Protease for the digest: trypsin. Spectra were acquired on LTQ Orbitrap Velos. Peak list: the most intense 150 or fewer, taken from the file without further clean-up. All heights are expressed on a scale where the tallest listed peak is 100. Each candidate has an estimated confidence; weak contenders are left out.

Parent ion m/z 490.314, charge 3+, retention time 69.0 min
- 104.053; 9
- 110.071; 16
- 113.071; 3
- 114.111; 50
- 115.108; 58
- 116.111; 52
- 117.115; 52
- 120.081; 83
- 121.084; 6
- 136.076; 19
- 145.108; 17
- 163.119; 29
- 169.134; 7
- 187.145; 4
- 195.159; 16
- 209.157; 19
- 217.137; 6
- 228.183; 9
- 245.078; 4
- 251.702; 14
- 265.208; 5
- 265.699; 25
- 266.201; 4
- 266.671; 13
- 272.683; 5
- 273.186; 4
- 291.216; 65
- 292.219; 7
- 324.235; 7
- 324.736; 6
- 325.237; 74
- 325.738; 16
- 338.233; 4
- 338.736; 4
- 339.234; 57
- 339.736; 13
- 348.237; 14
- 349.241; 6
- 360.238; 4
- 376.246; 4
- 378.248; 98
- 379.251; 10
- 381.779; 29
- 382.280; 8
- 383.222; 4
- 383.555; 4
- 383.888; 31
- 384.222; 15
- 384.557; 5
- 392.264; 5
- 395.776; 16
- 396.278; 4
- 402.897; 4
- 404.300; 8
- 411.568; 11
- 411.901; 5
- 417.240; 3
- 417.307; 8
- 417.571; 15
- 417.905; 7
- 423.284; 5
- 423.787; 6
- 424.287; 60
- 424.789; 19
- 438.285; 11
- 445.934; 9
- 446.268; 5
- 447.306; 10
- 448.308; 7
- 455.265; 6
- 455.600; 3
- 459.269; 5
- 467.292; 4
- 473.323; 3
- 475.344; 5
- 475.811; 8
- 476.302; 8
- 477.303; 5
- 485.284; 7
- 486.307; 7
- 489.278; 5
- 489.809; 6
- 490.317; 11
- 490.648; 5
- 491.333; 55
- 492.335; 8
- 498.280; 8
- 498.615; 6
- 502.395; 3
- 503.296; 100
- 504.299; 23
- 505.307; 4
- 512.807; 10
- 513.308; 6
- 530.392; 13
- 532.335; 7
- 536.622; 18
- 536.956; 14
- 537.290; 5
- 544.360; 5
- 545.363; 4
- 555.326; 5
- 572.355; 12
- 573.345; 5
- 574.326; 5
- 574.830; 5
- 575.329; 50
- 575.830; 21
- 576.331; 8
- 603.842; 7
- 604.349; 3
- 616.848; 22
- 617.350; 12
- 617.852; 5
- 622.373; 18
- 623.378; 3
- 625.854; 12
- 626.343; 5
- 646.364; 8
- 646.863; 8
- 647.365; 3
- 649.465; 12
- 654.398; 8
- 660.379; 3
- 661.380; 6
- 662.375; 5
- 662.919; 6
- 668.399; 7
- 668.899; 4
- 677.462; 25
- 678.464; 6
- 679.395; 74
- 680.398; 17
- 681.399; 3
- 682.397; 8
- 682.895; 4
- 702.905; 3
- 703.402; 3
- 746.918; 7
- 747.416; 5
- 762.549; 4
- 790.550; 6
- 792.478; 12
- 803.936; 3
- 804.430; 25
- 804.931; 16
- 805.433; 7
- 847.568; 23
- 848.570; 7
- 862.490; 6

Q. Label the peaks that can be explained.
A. 291.216 (y1); 378.248 (y2); 622.373 (y4); 679.395 (y5); 792.478 (y6); 417.307 (b1); 209.157 (b1++); 530.392 (b2); 265.699 (b2++); 677.462 (b3); 339.234 (b3++); 790.550 (b4); 395.776 (b4++); 847.568 (b5); 424.287 (b5++); 360.238 (y2-H2O); 473.323 (y3-H2O); 661.380 (y5-H2O); 502.395 (a2); 649.465 (a3); 762.549 (a4); 490.317 (precursor+++); 104.053 (imm. M); 120.081 (imm. F); 145.108 (whole tag); 114.111 (reporter ion); 115.108 (reporter ion); 116.111 (reporter ion); 117.115 (reporter ion); 121.084 (imm. F iso1); 266.201 (b2++ iso1); 292.219 (y1 iso1); 339.736 (b3++ iso1); 379.251 (y2 iso1); 396.278 (b4++ iso1); 424.789 (b5++ iso1); 490.648 (precursor+++ iso1); 623.378 (y4 iso1); 678.464 (b3 iso1); 680.398 (y5 iso1); 681.399 (y5 iso2); 848.570 (b5 iso1)

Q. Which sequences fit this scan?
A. (itraq4)-K(itraq4)LFIGMISK(itraq4) - very high, 99%

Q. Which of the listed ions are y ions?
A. y1, y2, y4, y5 and y6.

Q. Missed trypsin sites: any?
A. 1 missed, following K1.

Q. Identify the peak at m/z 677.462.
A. m/z 677.462 is labelled b3, which refers to the first 3 residues (KLF), charge 1+.

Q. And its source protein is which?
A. CUGBP Elav-like family member 1 (CELF1, Q92879), residues 109 to 117.